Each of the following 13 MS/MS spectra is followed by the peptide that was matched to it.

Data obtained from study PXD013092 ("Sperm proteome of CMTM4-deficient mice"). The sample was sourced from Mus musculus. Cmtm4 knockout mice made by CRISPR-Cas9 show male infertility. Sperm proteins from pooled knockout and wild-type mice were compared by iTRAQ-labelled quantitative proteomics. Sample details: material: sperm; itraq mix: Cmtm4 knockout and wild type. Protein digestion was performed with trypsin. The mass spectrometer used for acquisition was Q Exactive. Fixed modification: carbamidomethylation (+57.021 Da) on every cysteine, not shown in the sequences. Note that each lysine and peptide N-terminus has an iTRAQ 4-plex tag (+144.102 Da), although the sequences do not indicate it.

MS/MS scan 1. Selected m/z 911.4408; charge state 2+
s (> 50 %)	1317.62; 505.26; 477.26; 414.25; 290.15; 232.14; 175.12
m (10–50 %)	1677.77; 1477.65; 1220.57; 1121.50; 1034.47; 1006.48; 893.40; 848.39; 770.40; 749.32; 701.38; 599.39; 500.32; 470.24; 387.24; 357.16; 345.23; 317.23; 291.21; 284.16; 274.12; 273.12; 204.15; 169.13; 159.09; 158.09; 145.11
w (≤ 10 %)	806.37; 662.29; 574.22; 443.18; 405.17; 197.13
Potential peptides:
1) SLCPVSWVSAWDDR	confident, 99%
Calculated mass: 1820.8638 Da; Cleavages seen: 12 of 13
Peak annotations:
175.12 → y1
290.15 → y2
405.17 → y3
662.29 → y5
749.32 → y6
848.39 → y7
1034.47 → y8
1121.50 → y9
1220.57 → y10
1317.62 → y11
1477.65 → y12
232.14 → b1
345.23 → b2
505.26 → b3
701.38 → b5
158.09 → y1-17
273.12 → y2-17
574.22 → y4-17
770.40 → b6-18
204.15 → a1
317.23 → a2
477.26 → a3
169.13 → int(PV-28)
197.13 → int(PV)
274.12 → int(SW)
284.16 → int(PVS)
357.16 → int(CPV)
470.24 → int(PVSW)
159.09 → imm. W
145.11 → cleaved tag

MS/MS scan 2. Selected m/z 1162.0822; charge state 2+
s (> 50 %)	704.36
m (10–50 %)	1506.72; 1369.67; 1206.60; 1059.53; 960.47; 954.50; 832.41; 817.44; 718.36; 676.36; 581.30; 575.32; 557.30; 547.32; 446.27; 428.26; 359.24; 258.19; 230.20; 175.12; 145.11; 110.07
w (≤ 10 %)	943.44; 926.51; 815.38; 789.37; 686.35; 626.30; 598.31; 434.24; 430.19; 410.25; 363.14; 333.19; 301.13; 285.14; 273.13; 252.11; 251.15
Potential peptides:
1) ITSEELHYFVQNHFTSAR	confident, 99%
Calculated mass: 2322.1515 Da; Cleavages seen: 16 of 17
Peak annotations:
175.12 → y1
333.19 → y3
434.24 → y4
581.30 → y5
718.36 → y6
832.41 → y7
960.47 → y8
1059.53 → y9
1206.60 → y10
1369.67 → y11
1506.72 → y12
258.19 → b1
359.24 → b2
446.27 → b3
575.32 → b4
704.36 → b5
817.44 → b6
954.50 → b7
815.38 → y7-17
943.44 → y8-17
428.26 → b3-18
557.30 → b4-18
686.35 → b5-18
230.20 → a1
547.32 → a4
676.36 → a5
926.51 → a7
251.15 → int(LH)
252.11 → int(NH)
273.13 → int(HY-28)
285.14 → int(HF)
301.13 → int(HY)
110.07 → imm. H
145.11 → cleaved tag

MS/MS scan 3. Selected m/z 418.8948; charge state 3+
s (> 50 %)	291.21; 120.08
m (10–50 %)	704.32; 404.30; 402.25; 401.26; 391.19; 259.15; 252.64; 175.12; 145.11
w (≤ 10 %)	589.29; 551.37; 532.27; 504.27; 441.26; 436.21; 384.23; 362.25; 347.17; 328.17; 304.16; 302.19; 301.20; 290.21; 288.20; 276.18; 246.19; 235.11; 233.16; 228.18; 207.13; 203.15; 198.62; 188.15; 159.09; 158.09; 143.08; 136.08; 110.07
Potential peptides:
1) NCIGDFLK	confident, 99%
Calculated mass: 1253.6682 Da; Cleavages seen: 6 of 7
Peak annotations:
291.21 → y1
404.30 → y2
551.37 → y3
259.15 → b1
532.27 → b3
589.29 → b4
704.32 → b5
391.19 → a2
504.27 → a3
120.08 → imm. F
145.11 → cleaved tag

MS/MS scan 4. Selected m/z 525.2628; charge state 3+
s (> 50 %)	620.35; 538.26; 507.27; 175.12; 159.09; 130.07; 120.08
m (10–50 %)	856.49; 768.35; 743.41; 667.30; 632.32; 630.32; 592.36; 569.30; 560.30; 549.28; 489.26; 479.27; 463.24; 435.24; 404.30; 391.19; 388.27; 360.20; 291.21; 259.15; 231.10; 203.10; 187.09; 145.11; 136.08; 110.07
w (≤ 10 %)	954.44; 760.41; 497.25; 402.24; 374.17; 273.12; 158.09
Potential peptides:
1) NTFLWTEFTDR	confident, 99%
Calculated mass: 1572.7694 Da; Cleavages seen: 9 of 10
Peak annotations:
175.12 → y1
391.19 → y3
538.26 → y4
667.30 → y5
768.35 → y6
954.44 → y7
259.15 → b1
360.20 → b2
507.27 → b3
620.35 → b4
158.09 → y1-17
273.12 → y2-17
374.17 → y3-17
489.26 → b3-18
479.27 → a3
592.36 → a4
203.10 → int(TE-28)
231.10 → int(TE)
120.08 → imm. F
159.09 → imm. W
145.11 → cleaved tag

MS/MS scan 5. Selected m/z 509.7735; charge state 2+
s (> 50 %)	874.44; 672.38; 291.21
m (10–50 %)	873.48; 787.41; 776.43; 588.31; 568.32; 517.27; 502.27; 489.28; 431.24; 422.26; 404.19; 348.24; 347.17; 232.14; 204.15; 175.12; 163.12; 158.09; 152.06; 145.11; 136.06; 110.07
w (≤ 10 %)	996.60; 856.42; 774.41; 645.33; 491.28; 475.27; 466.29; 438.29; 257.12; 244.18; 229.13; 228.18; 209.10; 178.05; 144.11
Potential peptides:
1) SDGLAGQAR	confident, 99%
Calculated mass: 1017.5325 Da; Cleavages seen: 7 of 8
Peak annotations:
175.12 → y1
431.24 → y4
502.27 → y5
672.38 → y7
787.41 → y8
232.14 → b1
347.17 → b2
404.19 → b3
517.27 → b4
588.31 → b5
645.33 → b6
158.09 → y1-17
229.13 → y2-17
204.15 → a1
489.28 → a4
257.12 → int(AGQ)
145.11 → cleaved tag

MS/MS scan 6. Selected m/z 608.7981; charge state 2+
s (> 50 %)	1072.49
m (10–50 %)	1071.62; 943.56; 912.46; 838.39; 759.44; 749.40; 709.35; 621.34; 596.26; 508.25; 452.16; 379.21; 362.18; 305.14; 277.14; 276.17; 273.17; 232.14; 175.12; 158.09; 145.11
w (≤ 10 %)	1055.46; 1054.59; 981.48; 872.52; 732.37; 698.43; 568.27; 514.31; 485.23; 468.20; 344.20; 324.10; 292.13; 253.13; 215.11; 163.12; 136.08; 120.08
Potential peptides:
1) CYQLEFGR	confident, 99%
Calculated mass: 1215.5828 Da; Cleavages seen: 7 of 7
Peak annotations:
175.12 → y1
232.14 → y2
379.21 → y3
508.25 → y4
621.34 → y5
749.40 → y6
912.46 → y7
305.14 → b1
468.20 → b2
596.26 → b3
709.35 → b4
838.39 → b5
158.09 → y1-17
215.11 → y2-17
362.18 → y3-17
732.37 → y6-17
277.14 → a1
568.27 → a3
292.13 → int(YQ)
120.08 → imm. F
136.08 → imm. Y
145.11 → cleaved tag

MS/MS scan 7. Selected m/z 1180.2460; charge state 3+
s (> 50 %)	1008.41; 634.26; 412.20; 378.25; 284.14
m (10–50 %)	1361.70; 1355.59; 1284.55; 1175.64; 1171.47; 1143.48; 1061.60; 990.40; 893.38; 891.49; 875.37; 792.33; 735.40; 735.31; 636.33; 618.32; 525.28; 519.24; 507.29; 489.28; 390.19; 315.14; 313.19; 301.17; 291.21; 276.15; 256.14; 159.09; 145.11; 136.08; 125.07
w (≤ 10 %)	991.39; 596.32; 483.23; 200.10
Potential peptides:
1) MNEDTGTDYLAPWQLAQVADGGGIGVVEESK	confident, 99%
Calculated mass: 3537.7177 Da; Cleavages seen: 20 of 30
Peak annotations:
291.21 → y1
378.25 → y2
507.29 → y3
636.33 → y4
735.40 → y5
891.49 → y7
1061.60 → y9
1175.64 → y11
1361.70 → y13
276.15 → b1
390.19 → b2
519.24 → b3
634.26 → b4
735.31 → b5
792.33 → b6
893.38 → b7
1008.41 → b8
1171.47 → b9
1284.55 → b10
1355.59 → b11
489.28 → y3-18
618.32 → y4-18
875.37 → b7-18
990.40 → b8-18
991.39 → b8-17
1143.48 → a9
200.10 → int(AQ)
256.14 → int(PW-28)
284.14 → int(PW)
313.19 → int(QLA)
315.14 → int(WQ)
412.20 → int(PWQ)
483.23 → int(APWQ)
525.28 → int(PWQL)
596.32 → int(PWQLA)
136.08 → imm. Y
159.09 → imm. W
145.11 → cleaved tag

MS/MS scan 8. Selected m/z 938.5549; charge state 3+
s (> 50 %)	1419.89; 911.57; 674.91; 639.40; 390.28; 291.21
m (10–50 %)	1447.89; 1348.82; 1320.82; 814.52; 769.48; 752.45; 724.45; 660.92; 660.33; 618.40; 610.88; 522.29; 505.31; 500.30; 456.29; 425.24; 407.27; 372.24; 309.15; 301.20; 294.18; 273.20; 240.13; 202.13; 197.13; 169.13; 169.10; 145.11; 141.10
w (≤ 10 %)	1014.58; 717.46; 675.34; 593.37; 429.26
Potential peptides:
1) GVAGALRPLLQGAVPAASEPPVLDVK	confident, 99%
Calculated mass: 2812.6418 Da; Cleavages seen: 17 of 25
Peak annotations:
291.21 → y1
390.28 → y2
505.31 → y3
618.40 → y4
717.46 → y5
814.52 → y6
911.57 → y7
456.29 → y7^2
202.13 → b1
301.20 → b2
372.24 → b3
429.26 → b4
500.30 → b5
769.48 → b7
610.88 → b11^2
639.40 → b12^2
1348.82 → b13
674.91 → b13^2
1447.89 → b14
724.45 → b14^2
1014.58 → y19-17^2
752.45 → b7-17
273.20 → a2
1320.82 → a13
1419.89 → a14
141.10 → int(PA-28)
169.10 → int(PA)
169.13 → int(VP-28)
197.13 → int(VP)
240.13 → int(PAA)
294.18 → int(PPV)
407.27 → int(PPVL)
425.24 → int(PVLD)
522.29 → int(PPVLD)
145.11 → cleaved tag

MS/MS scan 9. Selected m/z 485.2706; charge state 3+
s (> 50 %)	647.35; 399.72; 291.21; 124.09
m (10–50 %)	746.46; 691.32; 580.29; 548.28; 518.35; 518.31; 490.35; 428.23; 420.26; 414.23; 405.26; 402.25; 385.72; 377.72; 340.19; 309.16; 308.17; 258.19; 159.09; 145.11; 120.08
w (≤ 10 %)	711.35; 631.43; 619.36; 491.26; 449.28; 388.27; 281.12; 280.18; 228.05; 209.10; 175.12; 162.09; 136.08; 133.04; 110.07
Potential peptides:
1) LFLLDQCEK	confident, 99%
Calculated mass: 1452.7890 Da; Cleavages seen: 8 of 8
Peak annotations:
291.21 → y1
420.26 → y2
580.29 → y3
258.19 → b1
405.26 → b2
518.35 → b3
631.43 → b4
746.46 → b5
402.25 → y2-18
691.32 → y4-17
490.35 → a3
120.08 → imm. F
133.04 → imm. C(cam)
145.11 → cleaved tag

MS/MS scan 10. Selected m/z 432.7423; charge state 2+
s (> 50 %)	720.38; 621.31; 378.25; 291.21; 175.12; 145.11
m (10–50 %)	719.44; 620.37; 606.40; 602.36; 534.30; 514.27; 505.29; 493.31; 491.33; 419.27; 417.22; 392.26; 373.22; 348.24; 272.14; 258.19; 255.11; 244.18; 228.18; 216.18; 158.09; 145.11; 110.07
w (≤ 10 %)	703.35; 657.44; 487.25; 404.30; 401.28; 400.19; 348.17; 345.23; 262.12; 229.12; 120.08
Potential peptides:
1) VGFGANR	confident, 98%
Calculated mass: 863.4735 Da; Cleavages seen: 4 of 6
Peak annotations:
175.12 → y1
417.22 → y4
621.31 → y6
244.18 → b1
505.29 → b4
158.09 → y1-17
272.14 → y2-17
400.19 → y4-17
216.18 → a1
262.12 → int(GFG)
120.08 → imm. F
145.11 → cleaved tag

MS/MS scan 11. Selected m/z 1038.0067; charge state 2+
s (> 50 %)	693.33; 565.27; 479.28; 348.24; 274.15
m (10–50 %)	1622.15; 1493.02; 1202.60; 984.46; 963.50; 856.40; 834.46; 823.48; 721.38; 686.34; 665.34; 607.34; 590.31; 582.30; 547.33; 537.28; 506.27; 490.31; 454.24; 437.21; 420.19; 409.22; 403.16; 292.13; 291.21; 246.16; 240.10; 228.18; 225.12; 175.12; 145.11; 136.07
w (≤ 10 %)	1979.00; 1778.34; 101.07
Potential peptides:
1) EYQQYQQELNQMGK	confident, 99%
Calculated mass: 2074.0033 Da; Cleavages seen: 13 of 13
Peak annotations:
291.21 → y1
348.24 → y2
479.28 → y3
607.34 → y4
721.38 → y5
834.46 → y6
963.50 → y7
274.15 → b1
437.21 → b2
565.27 → b3
693.33 → b4
856.40 → b5
984.46 → b6
590.31 → y4-17
1202.60 → y9-17
246.16 → a1
409.22 → a2
537.28 → a3
665.34 → a4
292.13 → int(YQ)
420.19 → int(YQQ)
101.07 → imm. Q
136.07 → imm. Y
145.11 → cleaved tag

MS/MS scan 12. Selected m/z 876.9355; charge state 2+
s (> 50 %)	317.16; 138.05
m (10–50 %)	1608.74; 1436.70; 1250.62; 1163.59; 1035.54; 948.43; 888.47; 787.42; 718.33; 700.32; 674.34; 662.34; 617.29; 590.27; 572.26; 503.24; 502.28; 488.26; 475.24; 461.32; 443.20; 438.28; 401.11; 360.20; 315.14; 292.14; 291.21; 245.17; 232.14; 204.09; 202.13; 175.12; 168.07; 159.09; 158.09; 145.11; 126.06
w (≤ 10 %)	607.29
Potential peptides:
1) GDWSQFTLWQQGR	confident, 99%
Calculated mass: 1751.8502 Da; Cleavages seen: 12 of 12
Peak annotations:
175.12 → y1
232.14 → y2
360.20 → y3
488.26 → y4
674.34 → y5
787.42 → y6
888.47 → y7
1035.54 → y8
1163.59 → y9
1250.62 → y10
1436.70 → y11
202.13 → b1
317.16 → b2
503.24 → b3
590.27 → b4
718.33 → b5
158.09 → y1-17
572.26 → b4-18
700.32 → b5-18
948.43 → b7-18
475.24 → a3
315.14 → int(WQ)
443.20 → int(WQQ)
159.09 → imm. W
145.11 → cleaved tag

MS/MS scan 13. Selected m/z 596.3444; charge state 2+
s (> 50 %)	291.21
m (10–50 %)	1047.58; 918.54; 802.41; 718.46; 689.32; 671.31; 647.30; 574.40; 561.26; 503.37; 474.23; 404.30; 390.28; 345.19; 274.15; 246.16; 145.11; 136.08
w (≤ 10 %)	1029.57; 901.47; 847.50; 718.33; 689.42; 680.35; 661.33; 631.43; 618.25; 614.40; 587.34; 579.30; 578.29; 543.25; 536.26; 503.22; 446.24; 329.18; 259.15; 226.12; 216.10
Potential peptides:
1) EAESQLVK	confident, 99%
Calculated mass: 1190.6750 Da; Cleavages seen: 7 of 7
Peak annotations:
291.21 → y1
390.28 → y2
503.37 → y3
631.43 → y4
718.46 → y5
847.50 → y6
918.54 → y7
274.15 → b1
345.19 → b2
474.23 → b3
561.26 → b4
689.32 → b5
802.41 → b6
901.47 → b7
614.40 → y4-17
543.25 → b4-18
671.31 → b5-18
246.16 → a1
446.24 → a3
661.33 → a5
587.34 → precursor-18^2
216.10 → int(SQ)
329.18 → int(SQL)
145.11 → cleaved tag